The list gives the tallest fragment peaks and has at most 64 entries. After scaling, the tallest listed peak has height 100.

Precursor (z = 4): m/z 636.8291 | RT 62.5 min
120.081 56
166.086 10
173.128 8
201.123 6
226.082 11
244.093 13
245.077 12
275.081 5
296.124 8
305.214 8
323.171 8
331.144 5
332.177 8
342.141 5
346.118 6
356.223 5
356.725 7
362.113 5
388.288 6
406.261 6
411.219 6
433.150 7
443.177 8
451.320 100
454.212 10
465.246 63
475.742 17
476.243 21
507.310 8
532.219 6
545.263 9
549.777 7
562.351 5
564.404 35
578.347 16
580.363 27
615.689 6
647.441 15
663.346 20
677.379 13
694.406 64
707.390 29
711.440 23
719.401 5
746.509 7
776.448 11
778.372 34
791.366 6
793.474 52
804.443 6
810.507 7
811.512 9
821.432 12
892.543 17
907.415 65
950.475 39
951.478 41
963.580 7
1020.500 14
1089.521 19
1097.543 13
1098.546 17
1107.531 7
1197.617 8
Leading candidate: [TMTpro]-C[Carbamidomethyl]PTDELSLSNC[Carbamidomethyl]AVVNEK[TMTpro] (very strong)
Molecular formula: C94[13C]14H180N24[15N]4O37S2 | Theoretical neutral mass: 2543.2857 Da | Error: +0.6 ppm | Bond coverage: 12 of 16 | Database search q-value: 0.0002 | Organism: Mus musculus | Measured neutral mass: 2543.287 Da | Residues the ladder does not order: P2-T3, L8-C11
Identified fragments:
- y1 +K[TMTpro], 451.32
- y2 +E, 580.36
- y3 +N, 694.41
- y4 +V, 793.47
- y5 +V, 892.54
- y6 +A, 963.58
- b1 +[TMTpro]-C[Carbamidomethyl], 465.25
- b3 +PT, 663.35
- b4 +D, 778.37
- b5 +E, 907.42
- b6 +L, 1020.50
- b7 +S, 1107.53
- y2-H2O, 562.35
- y3-NH3, 677.38
- y4-NH3, 776.45
- b7-H2O, 1089.52
- int LS-CO, 173.13
- int LS, 201.12
- int NE-H2O, 226.08
- int NE, 244.09
- int DE, 245.08
- int NC[Carbamidomethyl], 275.08
- int C[Carbamidomethyl]AV, 331.14
- int NC[Carbamidomethyl]A, 346.12
- int SNC[Carbamidomethyl], 362.11
- int SNC[Carbamidomethyl]A, 433.15
- int PTDE, 443.18
- whole tag, 305.21
Likely co-fragmented peptide: [TMTpro]-TTAENEFVM[Oxidation]LK[TMTpro], charge 3, m/z 636.35; its peaks: b2 507.31, y2 564.40, b3 578.35, b4 707.39, y3 711.44, y4 810.51, b5 821.43, b6 950.48, b7 1097.54

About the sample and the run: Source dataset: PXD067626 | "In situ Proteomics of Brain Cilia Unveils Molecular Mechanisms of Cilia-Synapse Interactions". Organism: Mus musculus. The sample: extract: streptavidin-enriched biotinylated proteins; fraction: fraction 5. Proteolytic enzyme: trypsin. These are HCD spectra.